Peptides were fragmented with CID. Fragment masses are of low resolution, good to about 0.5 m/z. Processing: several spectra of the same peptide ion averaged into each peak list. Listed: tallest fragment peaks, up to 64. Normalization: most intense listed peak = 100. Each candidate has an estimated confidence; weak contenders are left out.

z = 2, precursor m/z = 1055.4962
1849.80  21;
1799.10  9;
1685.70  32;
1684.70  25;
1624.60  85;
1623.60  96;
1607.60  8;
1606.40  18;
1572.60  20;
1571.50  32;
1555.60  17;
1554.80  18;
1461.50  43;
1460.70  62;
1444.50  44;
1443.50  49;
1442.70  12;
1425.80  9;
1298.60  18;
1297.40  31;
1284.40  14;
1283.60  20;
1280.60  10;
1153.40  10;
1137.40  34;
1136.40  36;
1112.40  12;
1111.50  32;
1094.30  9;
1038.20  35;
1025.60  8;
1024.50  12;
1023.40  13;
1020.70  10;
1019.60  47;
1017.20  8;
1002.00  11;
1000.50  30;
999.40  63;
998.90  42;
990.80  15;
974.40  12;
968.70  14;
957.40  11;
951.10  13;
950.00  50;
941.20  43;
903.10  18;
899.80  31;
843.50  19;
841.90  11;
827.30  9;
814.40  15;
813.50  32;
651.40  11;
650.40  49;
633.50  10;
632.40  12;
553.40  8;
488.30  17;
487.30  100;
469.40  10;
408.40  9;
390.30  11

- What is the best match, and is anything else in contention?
  NPTLLQC[Carbamidomethyl]FHWYYPEGGK (confident, 99%)

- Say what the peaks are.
  390.30 is y4; 487.30 is y5; 488.30 is y5 iso1; 632.40 is y6-H2O; 650.40 is y6; 651.40 is y6 iso1; 813.50 is y7; 814.40 is y7 iso1; 827.30 is b7; 899.80 is y14(2+); 950.00 is y15(2+); 957.40 is b8-NH3; 974.40 is b8; 998.90 is y16(2+); 999.40 is y8; 1000.50 is y8 iso1; 1111.50 is b9; 1112.40 is b9 iso1; 1136.40 is y9; 1280.60 is b10-NH3; 1283.60 is y10; 1284.40 is y10 iso1; 1297.40 is b10; 1298.60 is b10 iso1; 1442.70 is b11-H2O; 1443.50 is y11; 1444.50 is y11 iso1; 1460.70 is b11; 1461.50 is b11 iso1; 1571.50 is y12; 1572.60 is y12 iso1; 1623.60 is b12; 1624.60 is b12 iso1; 1684.70 is y13; 1685.70 is y13 iso1; 1849.80 is b14